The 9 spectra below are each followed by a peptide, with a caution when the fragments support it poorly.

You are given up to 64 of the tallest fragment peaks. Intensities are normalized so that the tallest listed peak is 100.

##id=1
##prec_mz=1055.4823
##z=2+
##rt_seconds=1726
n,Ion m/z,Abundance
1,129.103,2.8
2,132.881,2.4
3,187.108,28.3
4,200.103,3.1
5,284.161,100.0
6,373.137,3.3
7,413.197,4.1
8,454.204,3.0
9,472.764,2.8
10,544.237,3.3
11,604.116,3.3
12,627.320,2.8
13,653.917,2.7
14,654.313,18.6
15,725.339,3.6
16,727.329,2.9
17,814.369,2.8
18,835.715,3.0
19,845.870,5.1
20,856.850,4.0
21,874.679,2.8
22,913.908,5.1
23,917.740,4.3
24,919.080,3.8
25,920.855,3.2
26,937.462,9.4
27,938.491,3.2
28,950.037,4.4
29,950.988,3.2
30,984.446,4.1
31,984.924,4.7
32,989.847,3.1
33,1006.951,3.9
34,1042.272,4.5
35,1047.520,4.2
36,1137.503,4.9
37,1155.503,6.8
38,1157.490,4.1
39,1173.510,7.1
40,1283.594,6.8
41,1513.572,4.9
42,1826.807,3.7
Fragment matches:
187.108  y2
200.103  b2
284.161  y3
544.237  b5
937.462  y10
1173.510  b12
1826.807  b19
Likeliest peptide: AQDTQPSDATSAPGAEGLEPPA (prob. 90%)
Monoisotopic mass: 2108.9498 Da | Matched intensity: 51% | Bond coverage: 5 of 21 | Stretches of unproven order: A1-Q2, D3-Q5, P6-A12, P13-E19, P21-A22

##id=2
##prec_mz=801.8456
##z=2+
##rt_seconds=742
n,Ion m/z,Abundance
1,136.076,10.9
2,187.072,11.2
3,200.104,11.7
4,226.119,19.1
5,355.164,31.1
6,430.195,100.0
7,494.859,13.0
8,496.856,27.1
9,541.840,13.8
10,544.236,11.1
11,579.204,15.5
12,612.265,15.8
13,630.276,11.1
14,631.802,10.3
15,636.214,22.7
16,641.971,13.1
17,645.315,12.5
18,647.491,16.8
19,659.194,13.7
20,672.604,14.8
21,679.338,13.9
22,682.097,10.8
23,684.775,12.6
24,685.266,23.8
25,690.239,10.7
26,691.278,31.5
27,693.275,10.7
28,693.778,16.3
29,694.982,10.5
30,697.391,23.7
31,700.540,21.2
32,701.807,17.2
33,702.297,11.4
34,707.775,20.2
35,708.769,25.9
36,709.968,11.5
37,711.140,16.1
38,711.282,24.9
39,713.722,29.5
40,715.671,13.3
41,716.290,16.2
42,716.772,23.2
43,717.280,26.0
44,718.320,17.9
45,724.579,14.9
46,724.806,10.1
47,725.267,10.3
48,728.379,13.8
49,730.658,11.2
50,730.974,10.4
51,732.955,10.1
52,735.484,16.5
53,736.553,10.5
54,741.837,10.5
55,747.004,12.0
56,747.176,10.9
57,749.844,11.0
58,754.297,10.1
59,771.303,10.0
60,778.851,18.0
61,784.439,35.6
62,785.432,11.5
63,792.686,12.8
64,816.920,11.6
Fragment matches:
187.072  y2-H2O
200.104  b2
430.195  y5
544.236  b5
711.282  b7-NH3
Likeliest peptide: AQDTQPSDATSAPGAEG (prob. 60%); or another sequence or form (prob. 40%)

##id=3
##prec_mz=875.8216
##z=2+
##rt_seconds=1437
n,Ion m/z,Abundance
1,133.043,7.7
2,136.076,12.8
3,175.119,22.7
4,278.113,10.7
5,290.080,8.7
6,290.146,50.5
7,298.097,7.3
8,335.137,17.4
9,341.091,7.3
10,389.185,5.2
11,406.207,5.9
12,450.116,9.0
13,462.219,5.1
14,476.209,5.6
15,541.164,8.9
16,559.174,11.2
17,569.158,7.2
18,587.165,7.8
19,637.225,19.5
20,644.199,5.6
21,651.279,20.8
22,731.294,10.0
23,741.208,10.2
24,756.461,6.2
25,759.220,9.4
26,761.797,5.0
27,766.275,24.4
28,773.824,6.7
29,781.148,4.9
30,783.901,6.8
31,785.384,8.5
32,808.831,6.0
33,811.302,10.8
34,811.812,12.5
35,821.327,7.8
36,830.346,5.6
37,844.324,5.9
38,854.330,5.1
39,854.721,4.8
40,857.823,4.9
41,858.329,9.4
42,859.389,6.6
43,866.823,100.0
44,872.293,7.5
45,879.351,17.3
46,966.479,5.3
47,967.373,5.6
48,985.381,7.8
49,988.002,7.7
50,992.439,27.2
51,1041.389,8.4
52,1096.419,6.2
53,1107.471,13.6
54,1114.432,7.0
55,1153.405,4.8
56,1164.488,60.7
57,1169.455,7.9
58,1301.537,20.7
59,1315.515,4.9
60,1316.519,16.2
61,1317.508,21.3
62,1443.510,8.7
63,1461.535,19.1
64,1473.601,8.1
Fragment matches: none
Likeliest peptide: none found

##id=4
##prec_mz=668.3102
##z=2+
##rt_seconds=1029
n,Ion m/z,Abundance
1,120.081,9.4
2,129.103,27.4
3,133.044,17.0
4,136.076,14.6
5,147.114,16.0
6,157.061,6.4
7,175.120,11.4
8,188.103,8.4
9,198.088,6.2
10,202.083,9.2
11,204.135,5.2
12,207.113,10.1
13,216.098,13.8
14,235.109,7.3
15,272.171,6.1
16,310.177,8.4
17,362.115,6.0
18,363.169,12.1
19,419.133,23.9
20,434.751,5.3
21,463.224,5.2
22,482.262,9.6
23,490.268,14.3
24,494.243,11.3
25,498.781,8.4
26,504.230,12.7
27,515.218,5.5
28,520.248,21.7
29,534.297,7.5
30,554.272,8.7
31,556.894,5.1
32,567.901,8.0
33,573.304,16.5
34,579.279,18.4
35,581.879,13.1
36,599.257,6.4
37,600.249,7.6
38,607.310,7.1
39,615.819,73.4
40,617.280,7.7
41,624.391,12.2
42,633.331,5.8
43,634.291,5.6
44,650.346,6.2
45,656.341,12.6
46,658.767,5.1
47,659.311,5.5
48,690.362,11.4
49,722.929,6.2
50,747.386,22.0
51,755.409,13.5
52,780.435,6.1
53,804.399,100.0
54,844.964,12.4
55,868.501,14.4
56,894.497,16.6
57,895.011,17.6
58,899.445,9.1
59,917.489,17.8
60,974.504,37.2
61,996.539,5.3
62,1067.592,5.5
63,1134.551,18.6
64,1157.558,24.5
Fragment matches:
133.044  immonium C(cam)
175.120  y1
202.083  b2
362.115  b3
419.133  b4
463.224  y5
520.248  y6
633.331  y7
659.311  parent-H2O 2+
690.362  y8
747.386  y9
804.399  y10
917.489  y11
974.504  y12
1134.551  y13
Likeliest peptide: [Carbamidomethyl]-GSC[Carbamidomethyl]GIGGGIGGGSSR (prob. 70%); or another sequence or form (prob. 30%)

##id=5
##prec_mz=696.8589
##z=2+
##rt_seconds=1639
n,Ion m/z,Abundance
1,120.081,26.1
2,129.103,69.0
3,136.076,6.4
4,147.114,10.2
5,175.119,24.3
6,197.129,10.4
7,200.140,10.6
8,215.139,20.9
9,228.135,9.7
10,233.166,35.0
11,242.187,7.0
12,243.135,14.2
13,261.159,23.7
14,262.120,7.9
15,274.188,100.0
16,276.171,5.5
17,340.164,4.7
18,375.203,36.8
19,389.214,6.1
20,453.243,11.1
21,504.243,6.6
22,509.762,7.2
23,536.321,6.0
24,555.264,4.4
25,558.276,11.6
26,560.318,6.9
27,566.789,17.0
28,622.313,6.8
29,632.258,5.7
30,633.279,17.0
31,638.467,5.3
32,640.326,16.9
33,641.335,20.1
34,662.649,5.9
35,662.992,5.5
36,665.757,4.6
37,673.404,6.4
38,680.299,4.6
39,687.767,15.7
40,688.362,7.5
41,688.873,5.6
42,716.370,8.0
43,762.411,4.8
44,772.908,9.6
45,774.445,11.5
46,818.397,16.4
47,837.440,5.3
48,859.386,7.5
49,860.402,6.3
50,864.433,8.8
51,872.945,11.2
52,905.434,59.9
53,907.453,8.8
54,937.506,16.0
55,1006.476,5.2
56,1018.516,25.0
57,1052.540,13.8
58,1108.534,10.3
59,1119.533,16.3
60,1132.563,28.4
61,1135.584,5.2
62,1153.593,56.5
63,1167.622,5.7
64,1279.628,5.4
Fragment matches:
120.081  immonium F
175.119  y1
200.140  int. NL-CO
228.135  int. NL
233.166  a2
261.159  b2
262.120  int. FN
274.188  y2
375.203  b3
389.214  y3
504.243  y4
509.762  y8 2+
558.276  y9-NH3 2+
566.789  y9 2+
633.279  y5
640.326  y10 2+
818.397  y6
905.434  y7
1018.516  y8
1119.533  b9
1132.563  y9
1279.628  y10
Likeliest peptide: LFNLSK[Carbamidomethyl]EDDVR (prob. 75%); or another sequence or form (prob. 25%)

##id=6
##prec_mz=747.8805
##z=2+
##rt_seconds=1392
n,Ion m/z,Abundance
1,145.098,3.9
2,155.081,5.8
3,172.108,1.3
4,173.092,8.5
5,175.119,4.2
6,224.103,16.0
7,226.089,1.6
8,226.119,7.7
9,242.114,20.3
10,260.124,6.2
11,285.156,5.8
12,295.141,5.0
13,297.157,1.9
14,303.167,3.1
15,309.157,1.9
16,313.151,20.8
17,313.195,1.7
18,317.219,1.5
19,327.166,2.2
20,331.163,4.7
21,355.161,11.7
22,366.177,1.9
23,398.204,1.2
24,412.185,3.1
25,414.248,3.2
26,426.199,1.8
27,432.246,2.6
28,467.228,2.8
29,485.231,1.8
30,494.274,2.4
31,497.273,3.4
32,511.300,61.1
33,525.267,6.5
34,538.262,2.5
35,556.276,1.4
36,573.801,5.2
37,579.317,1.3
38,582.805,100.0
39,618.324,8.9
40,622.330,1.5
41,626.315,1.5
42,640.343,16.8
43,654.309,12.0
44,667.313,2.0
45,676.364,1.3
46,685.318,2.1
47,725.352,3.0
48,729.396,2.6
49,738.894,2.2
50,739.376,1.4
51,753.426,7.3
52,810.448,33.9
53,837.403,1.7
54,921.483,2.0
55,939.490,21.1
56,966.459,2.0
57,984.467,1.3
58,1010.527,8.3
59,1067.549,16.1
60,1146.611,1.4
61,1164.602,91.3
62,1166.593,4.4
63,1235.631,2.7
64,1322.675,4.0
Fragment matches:
145.098  a2
155.081  b2-H2O
173.092  b2
175.119  y1
226.119  int. APG
242.114  b3-H2O
260.124  b3
297.157  int. APGA
303.167  a4
313.151  b4-H2O
331.163  b4
355.161  int. PGAE
412.185  int. PGAEG
414.248  y4
467.228  b6-H2O
485.231  b6
494.274  y5-NH3
511.300  y5
525.267  int. PGAEGL
538.262  b7-H2O
556.276  b7
573.801  y12-H2O 2+
582.805  y12 2+
618.324  y13 2+
622.330  y6-H2O
640.343  y6
685.318  b8
739.376  parent-NH3 2+
753.426  y7
810.448  y8
837.403  b10-H2O
921.483  y9-H2O
939.490  y9
966.459  b11-H2O
984.467  b11
1010.527  y10
1067.549  y11
1164.602  y12
1235.631  y13
1322.675  y14
Likeliest peptide: ATSAPGAEGLEPPAAR (prob. 99%)
Monoisotopic mass: 1493.7474 Da | Matched intensity: 87% | Bond coverage: 12 of 15 | Stretches of unproven order: A1-T2, P13-A15

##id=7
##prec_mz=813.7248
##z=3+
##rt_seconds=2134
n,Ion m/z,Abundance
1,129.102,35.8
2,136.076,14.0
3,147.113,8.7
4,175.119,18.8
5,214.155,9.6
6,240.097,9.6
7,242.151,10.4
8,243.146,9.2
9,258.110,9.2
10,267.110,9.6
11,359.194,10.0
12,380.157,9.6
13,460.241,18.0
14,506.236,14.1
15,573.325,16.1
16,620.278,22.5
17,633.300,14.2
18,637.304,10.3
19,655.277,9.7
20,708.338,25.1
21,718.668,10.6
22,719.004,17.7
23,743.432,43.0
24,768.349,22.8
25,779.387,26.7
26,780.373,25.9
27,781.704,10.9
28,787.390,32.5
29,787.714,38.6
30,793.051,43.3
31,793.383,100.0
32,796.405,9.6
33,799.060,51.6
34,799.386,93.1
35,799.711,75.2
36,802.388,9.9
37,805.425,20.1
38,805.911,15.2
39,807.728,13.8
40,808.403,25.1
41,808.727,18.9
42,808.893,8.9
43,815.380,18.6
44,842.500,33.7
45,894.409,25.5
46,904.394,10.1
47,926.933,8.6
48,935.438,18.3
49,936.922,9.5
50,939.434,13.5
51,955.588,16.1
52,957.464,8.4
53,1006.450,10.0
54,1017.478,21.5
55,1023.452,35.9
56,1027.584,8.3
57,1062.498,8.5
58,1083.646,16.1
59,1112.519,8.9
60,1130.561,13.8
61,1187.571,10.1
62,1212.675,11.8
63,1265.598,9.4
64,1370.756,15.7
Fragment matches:
136.076  immonium Y
175.119  y1
214.155  a2
242.151  b2
258.110  int. DAA
380.157  b6-NH3 2+
506.236  y4-NH3
620.278  y5-NH3
637.304  y5
708.338  y6
779.387  y7
807.728  parent-H2O 3+
894.409  y8
904.394  b7
957.464  y17 2+
1017.478  b8
1023.452  y9
1130.561  b9
Likeliest peptide: QLFHPEQLITGKEDAANNYAR plus an aluminium ion in place of three protons (+23.958 Da), site not determined (prob. 90%)

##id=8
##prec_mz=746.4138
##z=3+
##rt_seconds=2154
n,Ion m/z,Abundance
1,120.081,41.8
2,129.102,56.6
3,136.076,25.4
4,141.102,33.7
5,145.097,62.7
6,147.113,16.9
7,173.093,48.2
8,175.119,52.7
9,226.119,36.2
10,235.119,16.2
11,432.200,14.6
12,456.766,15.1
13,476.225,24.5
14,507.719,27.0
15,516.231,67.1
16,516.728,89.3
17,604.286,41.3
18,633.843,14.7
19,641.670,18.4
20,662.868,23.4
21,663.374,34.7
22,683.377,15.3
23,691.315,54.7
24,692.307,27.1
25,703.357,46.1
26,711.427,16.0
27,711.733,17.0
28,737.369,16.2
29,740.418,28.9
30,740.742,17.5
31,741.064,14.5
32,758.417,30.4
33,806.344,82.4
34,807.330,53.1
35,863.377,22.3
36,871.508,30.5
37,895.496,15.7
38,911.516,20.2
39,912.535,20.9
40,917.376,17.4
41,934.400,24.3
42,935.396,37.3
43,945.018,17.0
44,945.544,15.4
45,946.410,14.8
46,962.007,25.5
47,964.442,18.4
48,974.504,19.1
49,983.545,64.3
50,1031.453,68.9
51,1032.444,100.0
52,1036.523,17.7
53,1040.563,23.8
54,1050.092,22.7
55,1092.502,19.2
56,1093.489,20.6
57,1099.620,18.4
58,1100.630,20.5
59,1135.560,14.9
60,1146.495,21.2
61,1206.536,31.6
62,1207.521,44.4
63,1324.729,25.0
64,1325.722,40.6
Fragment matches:
120.081  immonium F
136.076  immonium Y
175.119  y1
740.418  parent-H2O 3+
740.742  parent-NH3 3+
871.508  b8-H2O
895.496  y16 2+
945.018  y17 2+
983.545  y8
1099.620  b10-H2O
1100.630  b10-H2O M+1
Likeliest peptide: K[Carbamidomethyl]YVATLGVEVHPLVFHTNR (prob. 15%); or KYVATLGVEVH[Carbamidomethyl]PLVFHTNR (prob. 10%); or [Carbamidomethyl]-KYVATLGVEVHPLVFHTNR (prob. 5%); or another sequence or form (prob. 70%)
The peaks do not settle the modification site.

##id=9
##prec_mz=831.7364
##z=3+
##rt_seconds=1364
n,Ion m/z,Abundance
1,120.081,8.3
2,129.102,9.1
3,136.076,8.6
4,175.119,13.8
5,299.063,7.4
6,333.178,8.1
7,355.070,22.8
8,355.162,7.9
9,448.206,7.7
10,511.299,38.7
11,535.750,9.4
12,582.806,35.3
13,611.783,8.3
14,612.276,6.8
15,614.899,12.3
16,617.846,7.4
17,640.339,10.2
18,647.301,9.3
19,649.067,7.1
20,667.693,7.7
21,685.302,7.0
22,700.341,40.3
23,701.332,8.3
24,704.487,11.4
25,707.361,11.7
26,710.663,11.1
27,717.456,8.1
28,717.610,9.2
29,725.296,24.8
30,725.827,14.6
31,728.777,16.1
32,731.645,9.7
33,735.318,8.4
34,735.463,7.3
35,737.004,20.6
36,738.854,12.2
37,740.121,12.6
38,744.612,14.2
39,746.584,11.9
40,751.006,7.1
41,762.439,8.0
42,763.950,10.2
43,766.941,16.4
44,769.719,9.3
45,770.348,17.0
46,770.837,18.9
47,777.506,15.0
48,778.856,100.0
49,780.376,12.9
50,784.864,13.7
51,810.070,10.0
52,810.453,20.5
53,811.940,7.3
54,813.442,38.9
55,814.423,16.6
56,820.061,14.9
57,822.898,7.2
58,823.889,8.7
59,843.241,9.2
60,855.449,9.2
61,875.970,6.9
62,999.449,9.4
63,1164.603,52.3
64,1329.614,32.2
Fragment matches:
175.119  y1
355.162  int. PGAE
511.299  y5
535.750  b10 2+
582.806  y12 2+
640.339  y6
700.341  b6
780.376  b7-NH3
810.453  y8
999.449  b9
1164.603  y12
1329.614  b13
Likeliest peptide: RAQDTQPSDATSAPGAEGLEPPAAR (prob. 90%)
Monoisotopic mass: 2492.1892 Da | Matched intensity: 29% | Bond coverage: 8 of 24 | Stretches of unproven order: R1-Q6, P7-D9, T11-A13, P14-E17, G18-L19, P21-A24

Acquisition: Source organism: Homo sapiens. The study looks for proteins that associate with the DNA sensor cGAS. HEK293A cells expressing SFB-tagged cGAS or an empty vector, infected with HSV-1 or mock-infected, were used for S-protein pull-down followed by mass spectrometry. PCBP2 was then followed up as a negative regulator of cGAS activity. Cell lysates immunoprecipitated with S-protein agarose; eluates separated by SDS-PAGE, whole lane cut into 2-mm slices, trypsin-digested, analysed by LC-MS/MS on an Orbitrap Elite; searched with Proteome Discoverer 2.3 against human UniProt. Recorded for this sample: strain: HEK293A; material: cell lysate immunoprecipitate; extract: S-protein agarose pull-down, SDS-PAGE gel slices, trypsin digest. Proteolysis was carried out with trypsin. The mass spectrometer used was LTQ Orbitrap Elite, with HCD as the fragmentation method.